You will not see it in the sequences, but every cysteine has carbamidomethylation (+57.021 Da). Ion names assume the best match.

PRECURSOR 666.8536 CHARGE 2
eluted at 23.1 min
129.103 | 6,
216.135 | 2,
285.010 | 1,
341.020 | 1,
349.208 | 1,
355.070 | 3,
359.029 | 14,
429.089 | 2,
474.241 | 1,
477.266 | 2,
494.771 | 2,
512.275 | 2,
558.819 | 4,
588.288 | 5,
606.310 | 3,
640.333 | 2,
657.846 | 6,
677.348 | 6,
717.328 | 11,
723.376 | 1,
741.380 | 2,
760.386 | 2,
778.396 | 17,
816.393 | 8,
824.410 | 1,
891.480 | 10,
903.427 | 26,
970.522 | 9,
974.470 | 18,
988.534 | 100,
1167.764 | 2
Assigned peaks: 129.103: y1-18 | 216.135: int SK | 349.208: y3 | 477.266: y4 | 494.771: y9^2 | 512.275: int PLTAQ[Deamidated] | 558.819: y10^2 | 606.310: y5 | 640.333: int PLTAQ[Deamidated]Q | 657.846: parent-18^2 | 677.348: y6 | 760.386: y7-18 | 778.396: y7 | 891.480: y8 | 970.522: y9-18 | 988.534: y9
Suggested sequence: ESKPLTAQ[Deamidated]QTTK - very likely / ESKPLTAQQ[Deamidated]TTK - long shot
PTMs: deamidation on Q8 | Formula: C56H97N15O22 | Monoisotopic mass: 1331.6933 Da | Intensity explained: 64% | From protein: Fibronectin (FN1, P02751) | Species: Homo sapiens | Residues whose order the peaks leave open: E1-S2, T10-K12

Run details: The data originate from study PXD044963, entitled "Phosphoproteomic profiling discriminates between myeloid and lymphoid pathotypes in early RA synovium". The sample under study is from Homo sapiens. Pilot study testing whether label-free phosphoproteome and total proteome profiling of small pre-treatment synovial biopsies from treatment-naive early rheumatoid arthritis patients can distinguish histological pathotypes and active kinase signalling. Eight biopsies were analysed, four of lymphoid and four of myeloid pathotype, and phosphosites were also correlated with clinical scores. The sample: material: synovial tissue biopsy; clinical group: rheumatoid arthritis, myeloid pathotype; treatment: none (treatment-naive); extract: total proteome. Cleavage enzyme: trypsin. Instrument: Q Exactive.